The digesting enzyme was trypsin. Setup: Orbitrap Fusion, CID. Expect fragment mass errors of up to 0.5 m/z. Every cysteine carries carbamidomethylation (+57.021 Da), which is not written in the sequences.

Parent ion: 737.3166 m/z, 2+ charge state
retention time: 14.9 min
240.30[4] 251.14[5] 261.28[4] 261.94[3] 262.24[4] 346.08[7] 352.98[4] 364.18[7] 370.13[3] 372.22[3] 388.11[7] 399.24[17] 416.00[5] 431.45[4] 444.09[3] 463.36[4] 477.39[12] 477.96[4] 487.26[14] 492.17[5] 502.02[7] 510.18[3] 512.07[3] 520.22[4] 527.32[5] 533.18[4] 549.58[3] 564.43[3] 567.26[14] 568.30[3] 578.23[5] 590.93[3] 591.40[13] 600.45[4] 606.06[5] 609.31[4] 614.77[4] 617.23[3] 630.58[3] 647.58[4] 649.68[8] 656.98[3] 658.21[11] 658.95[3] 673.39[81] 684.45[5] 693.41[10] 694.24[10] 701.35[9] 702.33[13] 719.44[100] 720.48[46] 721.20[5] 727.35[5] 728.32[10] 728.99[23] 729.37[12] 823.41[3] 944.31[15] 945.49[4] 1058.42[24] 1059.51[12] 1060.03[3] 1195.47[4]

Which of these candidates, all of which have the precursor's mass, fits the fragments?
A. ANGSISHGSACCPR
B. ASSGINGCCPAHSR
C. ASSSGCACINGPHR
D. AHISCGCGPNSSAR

Answer: B

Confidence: almost certain, 99%
Peak labels: 1058.42 is y9, 399.24 is y3, 944.31 is y8, 567.26 is y5, 1059.51 is y9 isotope, 729.37 is b8-H2O, 658.21 is y12^2+, 728.32 is precursor-H2O^2+, 388.11 is a5, 727.35 is y6, 614.77 is y11^2+, 1195.47 is b12-NH3, 945.49 is y8 isotope, 568.30 is y5 isotope, 261.94 is y2